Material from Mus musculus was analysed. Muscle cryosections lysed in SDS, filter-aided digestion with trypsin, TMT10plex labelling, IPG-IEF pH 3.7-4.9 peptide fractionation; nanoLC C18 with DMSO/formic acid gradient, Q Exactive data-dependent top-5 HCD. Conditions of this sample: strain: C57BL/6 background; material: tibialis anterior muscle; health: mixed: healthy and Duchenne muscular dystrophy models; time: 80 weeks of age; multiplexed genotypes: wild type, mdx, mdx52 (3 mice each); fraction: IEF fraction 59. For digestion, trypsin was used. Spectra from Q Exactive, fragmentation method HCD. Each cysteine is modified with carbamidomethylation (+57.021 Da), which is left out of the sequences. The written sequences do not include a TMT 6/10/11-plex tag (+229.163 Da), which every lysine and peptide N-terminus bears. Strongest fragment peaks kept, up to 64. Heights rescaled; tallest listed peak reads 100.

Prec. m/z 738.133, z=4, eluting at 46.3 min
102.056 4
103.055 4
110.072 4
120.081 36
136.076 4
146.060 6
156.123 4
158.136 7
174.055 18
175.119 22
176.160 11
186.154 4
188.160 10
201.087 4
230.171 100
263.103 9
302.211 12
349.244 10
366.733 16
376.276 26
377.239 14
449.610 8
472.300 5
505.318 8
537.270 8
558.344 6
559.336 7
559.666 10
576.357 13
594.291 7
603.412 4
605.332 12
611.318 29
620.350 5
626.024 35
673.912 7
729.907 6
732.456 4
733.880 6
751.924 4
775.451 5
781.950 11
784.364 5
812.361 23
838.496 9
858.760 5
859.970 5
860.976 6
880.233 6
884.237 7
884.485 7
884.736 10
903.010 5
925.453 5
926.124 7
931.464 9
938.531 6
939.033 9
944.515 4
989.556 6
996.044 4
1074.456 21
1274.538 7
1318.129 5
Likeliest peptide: FCGW(+31.99)FDAELSEKGAEEAKR, probability 0.90
Elemental formula: C122[13C]12H204N29[15N]3O40S | Backbone bonds with an ion: 14 of 18 | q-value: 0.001 | Protein match: Phosphoglycerate mutase 2 (Pgam2, O70250) | Organism: Mus musculus | Neutral mass: 2948.503 Da | Residues the ladder does not order: S10-E11, G13-E15, A17-K18
Matched peaks:
175.119 → y1
603.412 → y3
302.211 → y3++
732.456 → y4
366.733 → y4++
989.556 → y7
673.912 → y8++
449.610 → y8+++
781.950 → y10++
838.496 → y11++
559.336 → y11+++
903.010 → y12++
938.531 → y13++
626.024 → y13+++
996.044 → y14++
377.239 → b1
537.270 → b2
594.291 → b3
812.361 → b4
1074.456 → b6
1274.538 → b8
349.244 → a1
784.364 → a4
733.880 → precursor-NH3++++
201.087 → int(AE)
263.103 → int(FD)
558.344 → int(EAK)
102.056 → imm E
120.081 → imm F
230.171 → cleaved tag
559.666 → y11+++ 13C
939.033 → y13++ 13C